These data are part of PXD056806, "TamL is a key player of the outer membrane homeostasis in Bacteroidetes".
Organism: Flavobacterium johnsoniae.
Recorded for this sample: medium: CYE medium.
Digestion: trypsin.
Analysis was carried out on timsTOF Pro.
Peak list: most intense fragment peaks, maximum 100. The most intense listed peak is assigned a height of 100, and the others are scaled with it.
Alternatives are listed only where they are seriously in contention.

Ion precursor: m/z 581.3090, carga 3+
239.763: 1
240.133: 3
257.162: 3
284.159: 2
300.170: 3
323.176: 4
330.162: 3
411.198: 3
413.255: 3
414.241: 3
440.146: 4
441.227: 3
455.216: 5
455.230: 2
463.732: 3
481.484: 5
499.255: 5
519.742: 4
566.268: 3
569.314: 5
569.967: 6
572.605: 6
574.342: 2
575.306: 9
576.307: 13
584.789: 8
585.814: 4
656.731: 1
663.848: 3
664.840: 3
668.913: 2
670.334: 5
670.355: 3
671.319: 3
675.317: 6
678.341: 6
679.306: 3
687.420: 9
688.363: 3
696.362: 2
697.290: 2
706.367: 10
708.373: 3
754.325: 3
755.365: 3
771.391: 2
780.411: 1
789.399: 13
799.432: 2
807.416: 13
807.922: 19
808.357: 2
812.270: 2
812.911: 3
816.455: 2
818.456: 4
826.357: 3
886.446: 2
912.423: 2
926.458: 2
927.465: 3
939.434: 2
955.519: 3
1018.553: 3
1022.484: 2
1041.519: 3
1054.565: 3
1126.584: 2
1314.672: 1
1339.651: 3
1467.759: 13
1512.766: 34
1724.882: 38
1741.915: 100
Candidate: KTTVEETHELWLQK
How sure: 0.99
Monoisotopic mass: 1740.9046 Da | Intensity explained: 59% | Bonds covered: 9 of 13 | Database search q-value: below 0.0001 | Species: Flavobacterium johnsoniae | Neutral mass: 1740.905 Da | Order not shown by the fragments: V4-E6, W11-L12, Q13-K14
Annotation: precursor = 1741.92 | y12 = 1512.77 | y13 2+ isotope = 807.92 | b7 = 789.40 | y13 2+ = 807.42 | b12 = 1467.76 | y11 2+ = 706.37 | precursor-H2O 3+ = 575.31 | y5 = 687.42 | b10 2+ = 584.79 | b8-NH3 2+ = 455.22 | b6-H2O = 670.33 | b9-NH3 2+ = 519.74 | y2-H2O = 257.16 | b6 = 688.36 | internal-LWL = 413.26 | internal-HELW = 566.27 | b8 2+ = 463.73 | b6-NH3 = 671.32 | y8 = 1054.57 | y6-NH3 = 799.43 | y6 = 816.46 | b8 = 926.46 | y4 = 574.34 | b7-H2O = 771.39